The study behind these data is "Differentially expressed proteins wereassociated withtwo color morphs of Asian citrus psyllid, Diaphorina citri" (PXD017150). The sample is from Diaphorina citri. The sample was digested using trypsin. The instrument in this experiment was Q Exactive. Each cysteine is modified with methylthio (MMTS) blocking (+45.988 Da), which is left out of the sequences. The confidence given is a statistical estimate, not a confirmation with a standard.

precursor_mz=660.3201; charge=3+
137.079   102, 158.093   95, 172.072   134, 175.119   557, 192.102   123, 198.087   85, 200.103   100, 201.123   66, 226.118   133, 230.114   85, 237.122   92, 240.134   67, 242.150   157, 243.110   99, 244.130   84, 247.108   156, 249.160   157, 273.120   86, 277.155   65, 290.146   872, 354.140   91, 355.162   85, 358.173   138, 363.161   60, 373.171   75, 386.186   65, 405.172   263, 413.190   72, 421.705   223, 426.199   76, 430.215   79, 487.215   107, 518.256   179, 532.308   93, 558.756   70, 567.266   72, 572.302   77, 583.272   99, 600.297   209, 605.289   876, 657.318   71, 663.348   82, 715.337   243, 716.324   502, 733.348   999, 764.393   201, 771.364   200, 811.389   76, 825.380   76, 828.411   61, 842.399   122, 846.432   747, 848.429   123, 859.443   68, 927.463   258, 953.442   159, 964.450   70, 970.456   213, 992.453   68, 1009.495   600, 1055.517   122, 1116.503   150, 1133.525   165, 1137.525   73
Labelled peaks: 175.119 = y1, 290.146 = y2, 405.172 = y3, 518.256 = y4, 605.289 = y5, 733.348 = y6, 846.432 = y7, 1009.495 = y8, 244.130 = b2, 373.171 = b3, 487.215 = b4, 600.297 = b5, 657.318 = b6, 771.364 = b7, 386.186 = b7++, 842.399 = b8, 421.705 = b8++, 970.456 = b9, 1133.525 = b10, 567.266 = b10++, 158.093 = y1-NH3, 273.120 = y2-NH3, 715.337 = y6-H2O, 716.324 = y6-NH3, 358.173 = y6-H2O++, 226.118 = b2-H2O, 355.162 = b3-H2O, 583.272 = b5-NH3, 825.380 = b8-NH3, 413.190 = b8-NH3++, 953.442 = b9-NH3, 1116.503 = b10-NH3, 558.756 = b10-NH3++, 572.302 = a5, 172.072 = internal GN, 200.103 = internal AQ, 201.123 = internal SL, 242.150 = internal LQ, 243.110 = internal GNA, 249.160 = internal YL-CO, 277.155 = internal YL
Sequences that fit:
1) DKENIGNAQYLQSLDDR - 0.99
Calculated mass: 1977.9392 Da
Explained intensity: 80%
Backbone bonds with an ion: 15 of 16
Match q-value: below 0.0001
Organism: Diaphorina citri
Neutral mass: 1977.938 Da